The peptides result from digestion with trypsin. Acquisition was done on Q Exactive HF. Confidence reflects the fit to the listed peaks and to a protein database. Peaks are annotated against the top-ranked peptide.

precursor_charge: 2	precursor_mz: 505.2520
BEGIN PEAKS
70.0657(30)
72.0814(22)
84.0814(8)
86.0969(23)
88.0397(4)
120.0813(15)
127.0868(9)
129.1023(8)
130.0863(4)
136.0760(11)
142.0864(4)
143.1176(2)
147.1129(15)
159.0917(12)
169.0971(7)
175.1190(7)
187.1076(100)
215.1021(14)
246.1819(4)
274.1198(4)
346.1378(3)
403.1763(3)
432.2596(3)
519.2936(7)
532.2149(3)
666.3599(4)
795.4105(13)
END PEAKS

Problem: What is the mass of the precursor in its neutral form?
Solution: 1008.489 Da, calculated as (m/z − 1.00728) × 2.

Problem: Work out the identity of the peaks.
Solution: 147.1129 = y1, 246.1819 = y2, 432.2596 = y3, 519.2936 = y4, 666.3599 = y5, 795.4105 = y6, 215.1021 = b2, 129.1023 = y1-H2O, 130.0863 = y1-NH3, 88.0397 = a1, 187.1076 = a2, 274.1198 = SW internal, 72.0814 = Imm-V, 84.0814 = Imm-K-NH3, 120.0813 = Imm-F, 159.0917 = Imm-W

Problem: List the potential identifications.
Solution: DVEFSWVK (confidence 99%)

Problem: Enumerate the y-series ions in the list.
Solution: y1, y2, y3, y4, y5 and y6.

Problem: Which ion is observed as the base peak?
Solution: m/z 187.1076, ion a2, the first 2 residues (DV), charge 1+, minus CO.

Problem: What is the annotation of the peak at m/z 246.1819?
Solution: At m/z 246.1819: y2, corresponding to the last 2 residues (VK), charge 1+.